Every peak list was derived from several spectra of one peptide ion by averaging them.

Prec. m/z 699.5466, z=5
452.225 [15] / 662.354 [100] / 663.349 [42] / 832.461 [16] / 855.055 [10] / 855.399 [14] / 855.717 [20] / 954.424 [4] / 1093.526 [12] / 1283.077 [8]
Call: IVDFFSHHPESLHMFTFLFDDVGIPLNYR [toss-up, 60%]; or none of these [toss-up, 40%]
Interpreted peaks:
452.225	y3
662.354	y5
832.461	y7
1093.526	b18++
855.055	b21+++
954.424	b16-H2O++
663.349	y5 13C
855.399	b21+++ 13C

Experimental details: Species of origin: Zea mays. The fragments were produced by CID.